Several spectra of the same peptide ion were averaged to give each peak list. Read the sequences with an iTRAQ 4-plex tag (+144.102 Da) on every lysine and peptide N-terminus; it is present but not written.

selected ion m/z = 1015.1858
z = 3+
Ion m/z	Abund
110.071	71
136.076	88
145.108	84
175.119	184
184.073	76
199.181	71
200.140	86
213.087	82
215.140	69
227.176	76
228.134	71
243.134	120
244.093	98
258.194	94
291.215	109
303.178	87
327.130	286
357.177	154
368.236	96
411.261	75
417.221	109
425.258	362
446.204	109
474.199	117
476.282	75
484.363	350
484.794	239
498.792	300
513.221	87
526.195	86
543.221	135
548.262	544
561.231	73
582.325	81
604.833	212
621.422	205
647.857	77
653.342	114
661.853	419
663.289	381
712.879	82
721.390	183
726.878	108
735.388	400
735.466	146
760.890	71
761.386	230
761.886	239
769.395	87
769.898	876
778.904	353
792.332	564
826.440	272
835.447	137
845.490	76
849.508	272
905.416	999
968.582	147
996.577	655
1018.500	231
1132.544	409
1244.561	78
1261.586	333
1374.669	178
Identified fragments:
imm H	110.071
cleaved tag	145.108
y1	175.119
int LI-CO	199.181
int NI-CO	200.140
int PD	213.087
int LE-CO	215.140
int LI	227.176
int NI	228.134
int LE	243.134
int EN	244.093
b1	258.194
y2	303.178
int PDN	327.130
int LEN	357.177
b5^2+	368.236
y3	417.221
b6^2+	425.258
int NFPD	474.199
b3	484.363
b7^2+	498.792
int HNNF	513.221
y4	548.262
int PDNFS	561.231
b9^2+	604.833
b4	621.422
b10-NH3^2+	653.342
b10^2+	661.853
y5	663.289
b11-NH3^2+	726.878
b11^2+	735.388
b5	735.466
b12-H2O^2+	769.898
b12^2+	778.904
y6	792.332
b13-H2O^2+	826.440
b13^2+	835.447
b6	849.508
y7	905.416
a7	968.582
b7	996.577
y8	1018.500
y9	1132.544
y10-NH3	1244.561
y10	1261.586
y11	1374.669
Call: ILIHNNFPDNFSLLENILEDMNQR
How sure: 99%
PTMs: only the fixed ones | Cleavages seen: 21 of 23 | Order taken from the database: P8-D9

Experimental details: The sample is from Plasmodium falciparum. Ion dissociation was performed by HCD.